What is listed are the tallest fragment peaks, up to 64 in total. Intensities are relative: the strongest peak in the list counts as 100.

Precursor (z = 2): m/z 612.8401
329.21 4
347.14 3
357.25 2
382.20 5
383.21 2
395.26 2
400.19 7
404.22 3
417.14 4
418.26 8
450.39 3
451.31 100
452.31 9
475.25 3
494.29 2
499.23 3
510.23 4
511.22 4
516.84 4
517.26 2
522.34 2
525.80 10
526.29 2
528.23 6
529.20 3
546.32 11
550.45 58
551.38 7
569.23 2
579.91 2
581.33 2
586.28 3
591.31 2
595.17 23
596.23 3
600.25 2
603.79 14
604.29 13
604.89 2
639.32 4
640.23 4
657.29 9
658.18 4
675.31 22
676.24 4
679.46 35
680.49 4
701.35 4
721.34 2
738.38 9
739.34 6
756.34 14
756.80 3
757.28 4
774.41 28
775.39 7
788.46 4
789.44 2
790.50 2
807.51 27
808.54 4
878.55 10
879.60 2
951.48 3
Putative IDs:
1. SSTAAQEVK(tmtpro), probability 0.99
Chemical formula: C45[13C]7H90N12[15N]2O19
Calculated mass: 1223.6682 Da
Matched intensity: 73%
Bonds covered: 6 of 8
Protein: Protein RCC2 (RCC2, Q9P258)
Location: 471-479
Taxon: Homo sapiens
Observed mass: 1223.666 Da
Order not shown by the fragments: T3-A4
Peak identities:
329.21  b4-H2O
347.14  b4
400.19  b5-H2O
418.26  b5
451.31  y1
452.31  y1 13C
525.80  y7^2
528.23  b6-H2O
546.32  b6
550.45  y2
551.38  y2 13C
603.79  prec-H2O^2
657.29  b7-H2O
658.18  b7-H2O 13C
675.31  b7
676.24  b7 13C
679.46  y3
680.49  y3 13C
756.34  b8-H2O
774.41  b8
775.39  b8 13C
790.50  y4-NH3
807.51  y4
808.54  y4 13C
878.55  y5
879.60  y5 13C

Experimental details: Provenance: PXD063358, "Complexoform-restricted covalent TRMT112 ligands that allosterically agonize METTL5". organism=Homo sapiens. Recorded for this sample: strain: Ramos; material: cells; extract: streptavidin enrichment of probe-labelled proteins (protein-directed ABPP); method: TMT multiplex, MS3, Orbitrap; multiplexed conditions: DMSO or competitors FWG-1A, FWG-1B, FWG-2A, FWG-2B (50 µM, 3 h) followed by alkyne probes FWG-3A, FWG-3B, FWG-4A, FWG-4B (10 µM, 1 h); fraction: 02. Protease: trypsin. Frag. method: CID. Fragments were measured at unit resolution, so match them within 0.5 m/z.